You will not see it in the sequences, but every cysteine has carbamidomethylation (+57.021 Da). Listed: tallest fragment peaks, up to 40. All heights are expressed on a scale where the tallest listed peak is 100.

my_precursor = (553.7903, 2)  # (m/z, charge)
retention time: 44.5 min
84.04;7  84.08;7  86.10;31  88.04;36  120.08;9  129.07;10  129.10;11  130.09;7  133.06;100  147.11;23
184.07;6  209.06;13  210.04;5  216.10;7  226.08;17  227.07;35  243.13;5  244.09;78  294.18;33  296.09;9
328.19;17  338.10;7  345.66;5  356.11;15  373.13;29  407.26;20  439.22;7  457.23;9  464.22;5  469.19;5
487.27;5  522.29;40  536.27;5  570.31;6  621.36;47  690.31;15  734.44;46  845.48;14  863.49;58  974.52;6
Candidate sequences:
1. DQELVDLFK 99%
Chemical formula: C50H79N11O17
Cleavages seen: 7 of 8
From protein: Uncharacterized protein (NEZAVI_LOCUS14718, A0A9P0HRJ7)
Observed mass: 1105.566 Da
Stretches of unproven order: D1-Q2
Matched peaks:
m/z 244.09: b2
m/z 863.49: y7
m/z 621.36: y5
m/z 734.44: y6
m/z 522.29: y4
m/z 88.04: a1
m/z 227.07: b2-NH3
m/z 294.18: y2
m/z 86.10: imm(L/I)
m/z 373.13: b3
m/z 147.11: y1
m/z 407.26: y3
m/z 226.08: b2-H2O
m/z 328.19: LVD internal
m/z 356.11: b3-NH3
m/z 845.48: y7-H2O
m/z 129.10: y1-H2O
m/z 120.08: imm(F)
m/z 457.23: ELVD internal
m/z 216.10: a2
m/z 84.04: imm(E-H2O)
m/z 130.09: y1-NH3
m/z 84.08: imm(K-NH3)
m/z 974.52: y8-NH3
m/z 243.13: EL internal
m/z 487.27: y8-H2O 2+
m/z 469.19: b4-NH3

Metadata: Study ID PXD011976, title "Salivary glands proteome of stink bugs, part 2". The analysed material came from Nezara viridula. The sample: material: salivary glands; sex and stage: mature female; extract: soluble protein extract, trypsin digest. The digest was prepared with trypsin. Acquisition was done on Q Exactive Plus.